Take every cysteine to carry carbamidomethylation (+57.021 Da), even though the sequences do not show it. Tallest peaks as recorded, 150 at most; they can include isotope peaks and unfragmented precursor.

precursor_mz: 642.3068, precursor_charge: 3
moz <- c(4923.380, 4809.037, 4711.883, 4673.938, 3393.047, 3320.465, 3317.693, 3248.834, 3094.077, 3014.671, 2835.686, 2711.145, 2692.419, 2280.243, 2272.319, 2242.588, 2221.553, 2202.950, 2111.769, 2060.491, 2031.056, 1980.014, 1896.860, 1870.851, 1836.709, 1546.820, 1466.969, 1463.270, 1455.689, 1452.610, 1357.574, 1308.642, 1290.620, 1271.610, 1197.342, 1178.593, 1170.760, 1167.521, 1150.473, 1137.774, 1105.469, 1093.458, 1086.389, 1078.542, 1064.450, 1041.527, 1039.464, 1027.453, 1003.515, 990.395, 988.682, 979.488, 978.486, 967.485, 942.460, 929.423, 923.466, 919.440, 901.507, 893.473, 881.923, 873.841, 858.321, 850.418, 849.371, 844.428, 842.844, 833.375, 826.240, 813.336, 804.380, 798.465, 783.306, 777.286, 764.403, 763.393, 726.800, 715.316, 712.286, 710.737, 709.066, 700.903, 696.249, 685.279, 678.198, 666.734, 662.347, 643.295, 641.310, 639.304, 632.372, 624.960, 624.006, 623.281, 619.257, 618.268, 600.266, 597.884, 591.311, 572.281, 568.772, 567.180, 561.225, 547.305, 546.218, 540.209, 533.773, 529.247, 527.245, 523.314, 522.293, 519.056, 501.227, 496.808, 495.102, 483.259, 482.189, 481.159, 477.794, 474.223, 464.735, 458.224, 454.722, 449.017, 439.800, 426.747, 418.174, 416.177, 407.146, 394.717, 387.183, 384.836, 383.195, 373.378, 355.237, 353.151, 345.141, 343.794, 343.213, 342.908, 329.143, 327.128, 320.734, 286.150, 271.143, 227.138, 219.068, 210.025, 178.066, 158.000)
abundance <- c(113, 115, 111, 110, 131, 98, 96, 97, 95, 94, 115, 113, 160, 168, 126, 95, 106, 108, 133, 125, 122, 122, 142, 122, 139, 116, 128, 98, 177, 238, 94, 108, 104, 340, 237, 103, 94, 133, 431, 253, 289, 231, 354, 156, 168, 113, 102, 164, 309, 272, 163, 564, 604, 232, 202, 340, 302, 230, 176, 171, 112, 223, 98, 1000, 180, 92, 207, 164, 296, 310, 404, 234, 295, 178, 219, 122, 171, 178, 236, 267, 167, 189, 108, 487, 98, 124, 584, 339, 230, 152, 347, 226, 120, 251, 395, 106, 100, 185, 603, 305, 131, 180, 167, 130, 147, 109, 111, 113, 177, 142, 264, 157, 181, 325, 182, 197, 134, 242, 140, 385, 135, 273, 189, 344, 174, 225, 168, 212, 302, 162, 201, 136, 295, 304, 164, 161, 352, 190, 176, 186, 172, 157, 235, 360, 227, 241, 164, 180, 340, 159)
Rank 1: TTSEQAETVQSTATSVER (confidence 60%)
Neutral mass: 1923.899 Da
Peak labels:
| m/z | ion |
|---|---|
| 591.311 | y5 |
| 662.347 | y6 |
| 763.393 | y7 |
| 850.418 | y8 |
| 978.486 | y9 |
| 1178.593 | y11 |
| 618.268 | b6 |
| 286.150 | y2-H2O |
| 1290.620 | y12-NH3 |
| 600.266 | b6-H2O |
| 929.423 | b9-H2O |
| 979.488 | y9 isotope |

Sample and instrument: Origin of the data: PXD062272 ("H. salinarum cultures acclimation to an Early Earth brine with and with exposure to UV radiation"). The sample was taken from Halobacterium salinarum NRC-1. Cell envelopes isolated by ultracentrifugation and sucrose gradient; proteins isolated by methanol/chloroform/water extraction, then reduced, alkylated, trypsin-digested and C18-desalted; reversed-phase UHPLC on ESI-Q-TOF (maXis II), positive mode, data-dependent MS/MS. Sample conditions: strain: NRC-1; material: cell envelope extract; extract: cell envelope proteins, tryptic digest. Digestion of the proteins employed trypsin. Acquisition instrument: maXis.